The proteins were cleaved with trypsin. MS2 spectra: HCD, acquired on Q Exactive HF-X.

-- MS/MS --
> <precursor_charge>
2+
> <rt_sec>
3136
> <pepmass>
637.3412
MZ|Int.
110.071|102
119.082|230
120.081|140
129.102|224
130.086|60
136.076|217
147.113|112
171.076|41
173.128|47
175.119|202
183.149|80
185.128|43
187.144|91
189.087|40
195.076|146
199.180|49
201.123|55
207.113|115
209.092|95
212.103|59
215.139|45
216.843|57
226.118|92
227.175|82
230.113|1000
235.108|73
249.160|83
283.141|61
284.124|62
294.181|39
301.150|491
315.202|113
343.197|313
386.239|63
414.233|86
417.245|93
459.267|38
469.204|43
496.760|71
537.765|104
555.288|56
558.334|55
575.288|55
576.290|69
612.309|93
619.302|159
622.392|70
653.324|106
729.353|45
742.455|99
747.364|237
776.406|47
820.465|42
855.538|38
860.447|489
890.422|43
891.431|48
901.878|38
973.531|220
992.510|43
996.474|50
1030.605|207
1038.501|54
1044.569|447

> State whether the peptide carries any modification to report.
No reportable modification.

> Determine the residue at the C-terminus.
It is arginine (R).

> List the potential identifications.
1. TQAILQSDLER [0.99]

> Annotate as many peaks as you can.
175.119 [y1], 417.245 [y3], 619.302 [y5], 747.364 [y6], 860.447 [y7], 973.531 [y8], 1044.569 [y9], 230.113 [b2], 301.150 [b3], 414.233 [b4], 729.353 [y6-H2O], 212.103 [b2-H2O], 283.141 [b3-H2O], 284.124 [b3-NH3], 386.239 [a4], 185.128 [int(AI)], 199.180 [int(IL-CO)], 227.175 [int(IL)]